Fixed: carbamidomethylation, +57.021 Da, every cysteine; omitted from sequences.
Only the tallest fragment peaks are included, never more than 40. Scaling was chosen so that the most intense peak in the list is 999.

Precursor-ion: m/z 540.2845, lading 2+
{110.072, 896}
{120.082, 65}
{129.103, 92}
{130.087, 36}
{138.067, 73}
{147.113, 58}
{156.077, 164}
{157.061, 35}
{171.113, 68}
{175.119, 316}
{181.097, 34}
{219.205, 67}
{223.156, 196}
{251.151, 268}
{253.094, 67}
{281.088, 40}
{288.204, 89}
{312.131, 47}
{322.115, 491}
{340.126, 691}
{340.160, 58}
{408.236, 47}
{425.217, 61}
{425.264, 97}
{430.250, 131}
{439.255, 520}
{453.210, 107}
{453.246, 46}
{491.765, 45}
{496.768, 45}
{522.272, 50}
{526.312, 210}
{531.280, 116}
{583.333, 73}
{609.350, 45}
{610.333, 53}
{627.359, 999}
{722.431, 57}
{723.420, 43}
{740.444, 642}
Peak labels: y1+ +R at 175.119 | y2+ +I at 288.204 | y3+ +H at 425.264 | y4+ +T at 526.312 | y5+ +T at 627.359 | y6+ +L at 740.444 | y7++ +H at 439.255 | y8++ +D at 496.768 | b3+ +SDH at 340.126 | b4+ +L at 453.210 | y3-NH3+ at 408.236 | y5-H2O+ at 609.350 | y5-NH3+ at 610.333 | y6-H2O+ at 722.431 | y6-NH3+ at 723.420 | y7-H2O++ at 430.250 | b3-H2O+ at 322.115 | a3+ at 312.131 | a4+ at 425.217 | precursor-H2O++ at 531.280 | HL-CO internal at 223.156 | HL internal at 251.151 | DH internal at 253.094 | TTH internal at 340.160 | HLTT internal at 453.246 | imm. H at 110.072
Possible peptides:
#1 SDHLTTHIR: 99%
Modifications: none
Elemental formula: C45H74N16O15
Monoisotopic mass: 1078.5520 Da
Precursor mass error: +2.3 ppm
Bond coverage: 8 of 8

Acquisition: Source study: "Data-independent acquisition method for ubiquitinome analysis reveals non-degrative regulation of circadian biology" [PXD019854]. The sample comes from Homo sapiens. The sample: strain: U2OS; material: cells; treatment: MG132 (proteasome inhibitor); dose: 10 µM; time: 4 h; medium: DMEM with 10% fetal bovine serum; extract: diGly (K-ε-GG) antibody enrichment; fraction: pool P2. Digestion: trypsin. Peptides were fragmented with HCD and the spectra were recorded on Q Exactive.